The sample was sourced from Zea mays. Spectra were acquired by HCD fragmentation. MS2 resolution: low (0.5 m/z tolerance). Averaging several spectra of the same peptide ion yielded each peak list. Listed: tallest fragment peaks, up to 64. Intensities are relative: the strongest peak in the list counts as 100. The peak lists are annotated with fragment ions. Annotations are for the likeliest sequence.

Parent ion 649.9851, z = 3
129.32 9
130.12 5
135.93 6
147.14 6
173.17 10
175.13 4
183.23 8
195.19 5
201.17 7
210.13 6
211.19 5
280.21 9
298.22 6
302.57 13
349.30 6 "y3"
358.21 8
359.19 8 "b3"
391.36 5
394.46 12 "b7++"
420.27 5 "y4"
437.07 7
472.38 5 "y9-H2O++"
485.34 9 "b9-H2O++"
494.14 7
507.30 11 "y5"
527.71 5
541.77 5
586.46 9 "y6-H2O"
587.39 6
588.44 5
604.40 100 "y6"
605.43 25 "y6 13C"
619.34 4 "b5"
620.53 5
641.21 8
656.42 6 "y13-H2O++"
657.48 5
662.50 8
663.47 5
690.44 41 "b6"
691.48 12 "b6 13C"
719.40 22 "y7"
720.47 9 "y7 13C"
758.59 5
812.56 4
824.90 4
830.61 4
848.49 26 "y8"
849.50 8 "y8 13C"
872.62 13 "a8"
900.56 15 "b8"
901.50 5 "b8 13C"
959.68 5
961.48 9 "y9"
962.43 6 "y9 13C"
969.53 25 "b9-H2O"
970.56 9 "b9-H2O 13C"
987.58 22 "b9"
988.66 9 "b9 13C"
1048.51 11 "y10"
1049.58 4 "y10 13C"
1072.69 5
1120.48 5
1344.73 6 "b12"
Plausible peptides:
1. SDRPYAPLSIEDPSASSR [99%]
Modified residues: none
Molecular formula: C82H130N24O31
Calculated mass: 1946.9334 Da
Intensity explained: 68%
Residues whose order the peaks leave open: S1-R3, P4-Y5, S16-R18